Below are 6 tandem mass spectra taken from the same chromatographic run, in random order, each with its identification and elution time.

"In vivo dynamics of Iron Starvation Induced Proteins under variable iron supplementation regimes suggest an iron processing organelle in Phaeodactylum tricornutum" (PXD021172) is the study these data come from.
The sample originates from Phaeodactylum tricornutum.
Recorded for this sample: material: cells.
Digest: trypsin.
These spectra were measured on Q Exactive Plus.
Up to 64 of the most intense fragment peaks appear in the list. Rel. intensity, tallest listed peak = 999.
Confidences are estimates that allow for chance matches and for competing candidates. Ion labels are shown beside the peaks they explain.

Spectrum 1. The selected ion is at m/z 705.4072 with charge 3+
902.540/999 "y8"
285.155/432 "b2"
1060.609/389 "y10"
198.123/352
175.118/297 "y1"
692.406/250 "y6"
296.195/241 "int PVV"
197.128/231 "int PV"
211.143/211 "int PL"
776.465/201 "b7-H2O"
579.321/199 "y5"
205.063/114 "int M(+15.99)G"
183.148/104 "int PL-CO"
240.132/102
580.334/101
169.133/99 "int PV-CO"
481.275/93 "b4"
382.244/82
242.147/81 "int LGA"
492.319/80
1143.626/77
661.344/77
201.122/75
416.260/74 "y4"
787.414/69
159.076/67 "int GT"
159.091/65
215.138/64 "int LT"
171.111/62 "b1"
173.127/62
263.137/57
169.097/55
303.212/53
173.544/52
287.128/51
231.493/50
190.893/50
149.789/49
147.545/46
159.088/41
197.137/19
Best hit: (+57.02)-INPVVLTLM(+15.99)GTPLIYLGAR (0.85); alternatively anything else (0.15)
Recorded at 87.4 min

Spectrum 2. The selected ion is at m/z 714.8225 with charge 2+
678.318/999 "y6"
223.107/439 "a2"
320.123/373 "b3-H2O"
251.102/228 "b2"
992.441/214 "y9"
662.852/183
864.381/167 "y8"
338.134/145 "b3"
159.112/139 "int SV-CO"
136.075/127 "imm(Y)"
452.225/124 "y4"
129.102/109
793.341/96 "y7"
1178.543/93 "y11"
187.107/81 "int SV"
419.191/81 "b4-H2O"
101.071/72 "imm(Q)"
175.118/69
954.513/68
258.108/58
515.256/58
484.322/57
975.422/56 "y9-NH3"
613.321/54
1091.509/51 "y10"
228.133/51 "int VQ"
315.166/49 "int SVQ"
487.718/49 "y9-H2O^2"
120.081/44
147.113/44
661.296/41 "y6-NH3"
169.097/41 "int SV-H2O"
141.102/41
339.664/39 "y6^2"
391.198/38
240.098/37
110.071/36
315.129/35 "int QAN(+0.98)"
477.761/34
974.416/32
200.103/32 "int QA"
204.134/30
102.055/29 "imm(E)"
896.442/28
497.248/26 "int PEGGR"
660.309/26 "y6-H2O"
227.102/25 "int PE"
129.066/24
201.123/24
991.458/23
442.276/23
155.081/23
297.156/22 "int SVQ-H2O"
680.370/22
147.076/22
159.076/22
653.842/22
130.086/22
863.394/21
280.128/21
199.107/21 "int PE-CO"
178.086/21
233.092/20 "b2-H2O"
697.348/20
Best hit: SYSVQAN(+0.98)PEGGRY (0.99)
Recorded at 29.8 min

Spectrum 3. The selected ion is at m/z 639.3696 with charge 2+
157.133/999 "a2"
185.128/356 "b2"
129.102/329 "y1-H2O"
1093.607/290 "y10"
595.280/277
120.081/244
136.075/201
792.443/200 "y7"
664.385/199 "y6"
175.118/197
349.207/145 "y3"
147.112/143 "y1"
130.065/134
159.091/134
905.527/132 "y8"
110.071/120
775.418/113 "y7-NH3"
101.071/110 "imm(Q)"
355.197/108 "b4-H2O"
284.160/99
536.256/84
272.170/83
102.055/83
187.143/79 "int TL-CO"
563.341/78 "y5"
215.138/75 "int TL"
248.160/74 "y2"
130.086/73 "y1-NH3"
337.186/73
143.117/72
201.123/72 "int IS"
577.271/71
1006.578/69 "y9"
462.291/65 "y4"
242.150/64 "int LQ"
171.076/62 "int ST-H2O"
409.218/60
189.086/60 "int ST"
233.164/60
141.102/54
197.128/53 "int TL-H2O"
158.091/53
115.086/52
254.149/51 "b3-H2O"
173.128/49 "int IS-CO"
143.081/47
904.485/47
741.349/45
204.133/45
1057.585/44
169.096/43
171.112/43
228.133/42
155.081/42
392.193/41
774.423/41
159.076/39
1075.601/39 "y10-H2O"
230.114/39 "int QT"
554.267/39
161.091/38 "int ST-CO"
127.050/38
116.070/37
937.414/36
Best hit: AISTLQTTLTTK (0.99)
Recorded at 36.6 min

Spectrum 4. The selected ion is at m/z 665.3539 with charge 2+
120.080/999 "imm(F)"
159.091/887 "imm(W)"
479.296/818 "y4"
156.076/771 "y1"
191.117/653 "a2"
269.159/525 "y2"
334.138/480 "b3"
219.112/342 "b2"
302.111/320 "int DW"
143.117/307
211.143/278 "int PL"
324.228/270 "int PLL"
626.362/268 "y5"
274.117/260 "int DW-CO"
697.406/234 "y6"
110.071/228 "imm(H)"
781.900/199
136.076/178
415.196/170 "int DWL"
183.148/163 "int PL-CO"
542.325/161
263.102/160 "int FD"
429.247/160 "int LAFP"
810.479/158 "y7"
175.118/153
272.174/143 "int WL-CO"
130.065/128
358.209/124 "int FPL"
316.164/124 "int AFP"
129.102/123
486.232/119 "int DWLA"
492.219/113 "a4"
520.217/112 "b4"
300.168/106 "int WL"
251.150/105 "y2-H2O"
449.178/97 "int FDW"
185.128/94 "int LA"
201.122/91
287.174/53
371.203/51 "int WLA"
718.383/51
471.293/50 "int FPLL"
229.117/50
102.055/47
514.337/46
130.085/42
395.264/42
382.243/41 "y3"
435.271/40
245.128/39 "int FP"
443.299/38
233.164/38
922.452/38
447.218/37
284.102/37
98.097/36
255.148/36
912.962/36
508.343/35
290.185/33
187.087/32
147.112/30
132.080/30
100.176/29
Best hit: AFDWLAFPLLH (0.99)
Recorded at 91.4 min

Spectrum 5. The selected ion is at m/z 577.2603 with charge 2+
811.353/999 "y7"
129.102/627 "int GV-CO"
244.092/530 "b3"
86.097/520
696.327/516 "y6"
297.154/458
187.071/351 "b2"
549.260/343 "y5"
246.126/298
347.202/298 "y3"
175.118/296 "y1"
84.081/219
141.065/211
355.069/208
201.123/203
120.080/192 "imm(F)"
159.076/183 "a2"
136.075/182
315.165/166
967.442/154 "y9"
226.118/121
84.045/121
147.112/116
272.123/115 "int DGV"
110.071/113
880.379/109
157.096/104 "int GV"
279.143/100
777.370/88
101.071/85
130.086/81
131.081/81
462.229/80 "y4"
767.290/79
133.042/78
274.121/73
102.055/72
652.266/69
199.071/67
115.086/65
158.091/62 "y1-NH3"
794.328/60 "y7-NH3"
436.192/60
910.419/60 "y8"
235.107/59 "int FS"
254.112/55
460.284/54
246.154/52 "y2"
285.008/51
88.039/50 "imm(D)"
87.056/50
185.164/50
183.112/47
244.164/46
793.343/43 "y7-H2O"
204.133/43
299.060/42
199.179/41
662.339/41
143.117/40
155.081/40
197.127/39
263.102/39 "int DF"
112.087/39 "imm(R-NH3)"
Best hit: ADGVDFSN(+0.98)TAR (0.99)
Recorded at 29.3 min

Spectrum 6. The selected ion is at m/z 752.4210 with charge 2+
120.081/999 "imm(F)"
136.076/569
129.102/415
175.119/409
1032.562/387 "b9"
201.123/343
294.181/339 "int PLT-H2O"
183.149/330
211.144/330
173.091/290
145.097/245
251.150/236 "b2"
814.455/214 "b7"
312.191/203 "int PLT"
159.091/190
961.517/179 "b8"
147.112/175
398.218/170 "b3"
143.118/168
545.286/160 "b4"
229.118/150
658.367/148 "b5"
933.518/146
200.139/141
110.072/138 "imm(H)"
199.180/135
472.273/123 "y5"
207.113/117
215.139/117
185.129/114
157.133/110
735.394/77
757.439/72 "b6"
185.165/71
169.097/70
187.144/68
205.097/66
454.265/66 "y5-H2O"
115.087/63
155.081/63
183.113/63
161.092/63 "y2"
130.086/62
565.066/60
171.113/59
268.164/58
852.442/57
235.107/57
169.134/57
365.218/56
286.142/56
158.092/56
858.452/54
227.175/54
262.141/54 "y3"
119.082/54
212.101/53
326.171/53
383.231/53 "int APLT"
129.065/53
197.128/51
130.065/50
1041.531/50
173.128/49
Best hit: LHFFLVGFAPLTAA (0.99)
Recorded at 84.4 min